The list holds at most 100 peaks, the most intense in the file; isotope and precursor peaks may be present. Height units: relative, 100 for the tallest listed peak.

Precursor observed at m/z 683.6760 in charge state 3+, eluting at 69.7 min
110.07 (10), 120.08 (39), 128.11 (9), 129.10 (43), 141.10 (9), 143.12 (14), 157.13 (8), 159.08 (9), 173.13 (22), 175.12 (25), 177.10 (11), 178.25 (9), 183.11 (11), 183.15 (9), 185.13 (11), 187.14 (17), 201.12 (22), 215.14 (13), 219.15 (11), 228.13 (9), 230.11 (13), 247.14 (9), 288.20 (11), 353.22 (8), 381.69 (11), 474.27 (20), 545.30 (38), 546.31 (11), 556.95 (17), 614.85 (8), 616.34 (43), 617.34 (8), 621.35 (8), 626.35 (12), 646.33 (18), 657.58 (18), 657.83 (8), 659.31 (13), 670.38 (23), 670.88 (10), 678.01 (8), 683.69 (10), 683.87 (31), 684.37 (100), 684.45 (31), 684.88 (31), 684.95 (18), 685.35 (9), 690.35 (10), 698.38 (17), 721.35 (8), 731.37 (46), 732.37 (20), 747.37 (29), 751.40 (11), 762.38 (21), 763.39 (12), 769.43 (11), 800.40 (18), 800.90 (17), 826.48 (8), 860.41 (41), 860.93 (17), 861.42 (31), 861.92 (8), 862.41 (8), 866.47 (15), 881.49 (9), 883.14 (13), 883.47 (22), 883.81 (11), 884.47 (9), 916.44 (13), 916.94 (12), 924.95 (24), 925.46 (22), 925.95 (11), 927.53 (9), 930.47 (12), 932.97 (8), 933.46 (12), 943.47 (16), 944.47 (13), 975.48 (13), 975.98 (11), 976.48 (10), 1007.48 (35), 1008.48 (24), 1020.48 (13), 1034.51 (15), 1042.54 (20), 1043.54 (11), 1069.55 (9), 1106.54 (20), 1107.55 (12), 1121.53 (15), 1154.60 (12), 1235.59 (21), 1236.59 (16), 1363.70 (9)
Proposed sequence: VTQDELKEVFEDAAE(+57.02)IR, probability 75%
Fragment assignments: immonium F (120.08) | a2 (173.13) | y1 (175.12) | b2-H2O (183.11) | b2 (201.12) | y2 (288.20) | y3 (474.27) | y4 (545.30) | y4 iso1 (546.31) | y5 (616.34) | y5 iso1 (617.34) | y6 (731.37) | y6 iso1 (732.37) | y7 (860.41) | y14++ (860.93) | y14++ iso1 (861.42) | y14++ iso2 (861.92) | y15-NH3++ (916.44) | y15-NH3++ iso1 (916.94) | y15++ (924.95) | y15++ iso1 (925.46) | y15++ iso2 (925.95) | b8 (943.47) | b8 iso1 (944.47) | y16++ (975.48) | y16++ iso1 (975.98) | y16++ iso2 (976.48) | y8 (1007.48) | y8 iso1 (1008.48) | b9 (1042.54) | b9 iso1 (1043.54) | y9 (1106.54) | y9 iso1 (1107.55) | y10 (1235.59) | y10 iso1 (1236.59)

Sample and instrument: The sample material stems from Homo sapiens. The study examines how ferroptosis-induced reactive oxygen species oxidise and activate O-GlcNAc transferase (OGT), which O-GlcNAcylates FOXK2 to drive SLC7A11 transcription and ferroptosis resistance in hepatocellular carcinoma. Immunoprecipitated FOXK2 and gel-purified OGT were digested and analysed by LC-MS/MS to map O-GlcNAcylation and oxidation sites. Recorded for this sample: material: immunoprecipitated FOXK2 protein; extract: FOXK2 immunoprecipitation, S-Trap digest. The protease here was trypsin. Instrument = Orbitrap Fusion Lumos; fragmentation = HCD.